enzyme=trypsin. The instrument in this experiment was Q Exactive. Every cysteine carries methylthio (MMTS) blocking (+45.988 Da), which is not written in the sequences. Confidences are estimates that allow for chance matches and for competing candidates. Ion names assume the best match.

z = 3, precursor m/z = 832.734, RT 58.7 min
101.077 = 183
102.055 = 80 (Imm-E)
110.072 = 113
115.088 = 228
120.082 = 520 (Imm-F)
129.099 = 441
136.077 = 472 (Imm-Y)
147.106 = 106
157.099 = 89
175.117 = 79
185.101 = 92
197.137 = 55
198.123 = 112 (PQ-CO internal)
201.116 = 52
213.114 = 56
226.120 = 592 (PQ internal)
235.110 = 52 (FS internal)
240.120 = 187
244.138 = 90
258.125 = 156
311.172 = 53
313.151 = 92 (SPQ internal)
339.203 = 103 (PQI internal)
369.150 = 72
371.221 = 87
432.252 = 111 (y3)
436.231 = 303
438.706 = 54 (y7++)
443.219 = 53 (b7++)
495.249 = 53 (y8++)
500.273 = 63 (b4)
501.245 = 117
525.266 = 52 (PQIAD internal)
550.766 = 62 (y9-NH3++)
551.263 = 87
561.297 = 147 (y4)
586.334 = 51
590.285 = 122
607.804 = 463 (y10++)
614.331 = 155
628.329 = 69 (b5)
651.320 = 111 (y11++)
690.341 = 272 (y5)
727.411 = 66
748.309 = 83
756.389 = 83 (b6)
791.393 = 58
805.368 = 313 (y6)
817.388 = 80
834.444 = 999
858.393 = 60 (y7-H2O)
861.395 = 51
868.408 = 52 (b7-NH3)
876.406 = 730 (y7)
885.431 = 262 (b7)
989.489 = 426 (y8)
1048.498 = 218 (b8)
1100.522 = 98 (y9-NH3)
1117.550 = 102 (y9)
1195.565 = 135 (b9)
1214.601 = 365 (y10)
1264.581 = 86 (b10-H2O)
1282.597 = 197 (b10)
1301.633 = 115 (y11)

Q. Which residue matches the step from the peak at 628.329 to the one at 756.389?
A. The gap equals 128.060 and corresponds to glutamine (Q), which has a residue mass of 128.059.

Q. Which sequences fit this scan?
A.
* KELEQQEYFSPQIADEEREK	0.99

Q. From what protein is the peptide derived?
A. STI1 domain-containing protein (KY290_035441, A0ABQ7U7W9), residues 377 to 396.

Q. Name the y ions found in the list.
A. y3, y4, y5, y6, y7, y8, y9, y10 and y11.

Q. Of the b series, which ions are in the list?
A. b4, b5, b6, b7, b8, b9 and b10.

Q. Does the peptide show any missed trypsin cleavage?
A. Yes, 2; the enzyme did not cut after K1 and R18.